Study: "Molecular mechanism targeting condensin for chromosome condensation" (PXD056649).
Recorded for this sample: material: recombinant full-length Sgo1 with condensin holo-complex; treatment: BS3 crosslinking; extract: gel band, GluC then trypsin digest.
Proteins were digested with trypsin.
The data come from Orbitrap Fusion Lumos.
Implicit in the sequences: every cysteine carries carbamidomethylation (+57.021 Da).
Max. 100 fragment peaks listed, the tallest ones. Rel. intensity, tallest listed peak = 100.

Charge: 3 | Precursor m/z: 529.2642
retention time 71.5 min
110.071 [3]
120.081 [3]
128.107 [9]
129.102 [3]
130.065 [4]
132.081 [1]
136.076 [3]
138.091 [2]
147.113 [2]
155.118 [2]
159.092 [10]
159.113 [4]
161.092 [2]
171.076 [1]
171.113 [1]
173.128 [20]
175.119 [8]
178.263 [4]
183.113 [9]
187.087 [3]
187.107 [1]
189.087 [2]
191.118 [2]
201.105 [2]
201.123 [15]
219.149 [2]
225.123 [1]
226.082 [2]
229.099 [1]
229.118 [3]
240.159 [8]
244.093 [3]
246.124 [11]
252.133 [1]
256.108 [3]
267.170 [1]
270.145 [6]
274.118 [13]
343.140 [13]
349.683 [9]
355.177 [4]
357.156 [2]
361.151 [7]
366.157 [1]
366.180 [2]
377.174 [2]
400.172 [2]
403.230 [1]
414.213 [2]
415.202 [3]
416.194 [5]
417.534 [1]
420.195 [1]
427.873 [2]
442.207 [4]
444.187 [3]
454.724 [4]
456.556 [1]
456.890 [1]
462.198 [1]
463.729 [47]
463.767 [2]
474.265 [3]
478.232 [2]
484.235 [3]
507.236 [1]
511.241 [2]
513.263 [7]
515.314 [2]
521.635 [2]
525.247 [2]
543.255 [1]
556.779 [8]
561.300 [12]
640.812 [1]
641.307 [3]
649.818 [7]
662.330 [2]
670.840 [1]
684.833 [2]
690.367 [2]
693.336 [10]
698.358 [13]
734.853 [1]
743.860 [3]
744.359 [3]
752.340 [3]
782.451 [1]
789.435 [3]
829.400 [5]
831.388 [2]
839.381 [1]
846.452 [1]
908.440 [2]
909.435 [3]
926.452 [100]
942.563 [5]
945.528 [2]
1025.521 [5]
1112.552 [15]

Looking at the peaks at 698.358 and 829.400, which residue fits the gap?
The distance between the peaks is 131.042, which fits the residue mass of methionine (M), 131.040.

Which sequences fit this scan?
VTSWSVPMHSAIDR
Match confidence: 99%

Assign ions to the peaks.
175.119 y1 | 403.230 y3 | 474.265 y4 | 561.300 y5 | 698.358 y6 | 349.683 y6++ | 829.400 y7 | 415.202 y7++ | 926.452 y8 | 463.729 y8++ | 1025.521 y9 | 513.263 y9++ | 1112.552 y10 | 556.779 y10++ | 649.818 y11++ | 693.336 y12++ | 743.860 y13++ | 201.123 b2 | 908.440 y8-H2O | 454.724 y8-H2O++ | 640.812 y11-H2O++ | 641.307 y11-NH3++ | 734.853 y13-H2O++ | 183.113 b2-H2O | 270.145 b3-H2O | 543.255 b5-H2O | 173.128 a2 | 159.113 internal-SV-CO | 161.092 internal-TS-CO | 171.076 internal-TS-H2O | 187.107 internal-SV | 189.087 internal-TS | 201.105 internal-PM-CO | 229.099 internal-PM | 229.118 internal-ID | 246.124 internal-SW-CO | 256.108 internal-SW-H2O | 274.118 internal-SW | 343.140 internal-SWS-H2O | 361.151 internal-SWS | 366.157 internal-PMH | 462.198 internal-TSWS | 110.071 H immonium | 159.092 W immonium | 744.359 y13++ isotope | 909.435 y8-H2O isotope

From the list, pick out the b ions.
b2.

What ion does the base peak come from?
It is y8 at m/z 926.452: the last 8 residues (PMHSAIDR), charge 1+.

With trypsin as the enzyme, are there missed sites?
No.